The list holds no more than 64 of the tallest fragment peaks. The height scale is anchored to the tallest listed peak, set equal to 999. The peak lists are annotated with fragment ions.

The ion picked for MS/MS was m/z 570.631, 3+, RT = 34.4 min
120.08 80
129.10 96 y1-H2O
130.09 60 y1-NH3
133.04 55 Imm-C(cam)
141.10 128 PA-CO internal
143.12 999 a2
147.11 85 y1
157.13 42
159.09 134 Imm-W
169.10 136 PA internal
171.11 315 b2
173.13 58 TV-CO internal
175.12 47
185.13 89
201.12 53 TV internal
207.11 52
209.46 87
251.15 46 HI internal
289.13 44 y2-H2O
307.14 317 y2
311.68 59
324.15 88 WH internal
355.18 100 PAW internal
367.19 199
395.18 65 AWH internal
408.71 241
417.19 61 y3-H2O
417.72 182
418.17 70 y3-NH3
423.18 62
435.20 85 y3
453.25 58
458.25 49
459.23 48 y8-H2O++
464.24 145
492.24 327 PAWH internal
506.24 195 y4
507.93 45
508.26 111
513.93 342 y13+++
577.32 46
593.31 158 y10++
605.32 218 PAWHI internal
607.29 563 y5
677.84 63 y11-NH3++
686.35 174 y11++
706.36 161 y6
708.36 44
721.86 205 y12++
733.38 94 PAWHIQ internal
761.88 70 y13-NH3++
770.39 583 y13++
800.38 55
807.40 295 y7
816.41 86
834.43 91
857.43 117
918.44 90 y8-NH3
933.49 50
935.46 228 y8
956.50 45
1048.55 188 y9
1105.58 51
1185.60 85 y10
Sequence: AVPAWHIQTVTAQC(+57.02)K (confident)
Modifications: carbamidomethylation on C14
Chemical formula: C76H120N22O21S
Theoretical neutral mass: 1708.8719 Da
Explained intensity: 77%
Protein: Sulfur oxidation protein (SoxZ) (soxZ, Q0K5U5)
Location: 38-52
Organism: Cupriavidus necator
Stretches of unproven order: A1-V2

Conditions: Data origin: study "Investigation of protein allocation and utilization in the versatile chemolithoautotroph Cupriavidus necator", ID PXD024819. The material is from Cupriavidus necator H16. Experimental condition: strain: H16 (DSM 428); genome: GCA_000009285.2; material: whole cells; setting: chemostat steady state; medium: minimal medium, ammonium limitation (fructose carbon source); dilution rate: 0.20 per hour. Proteins were digested with trypsin. Mass spectrometer Q Exactive HF, fragmentation HCD.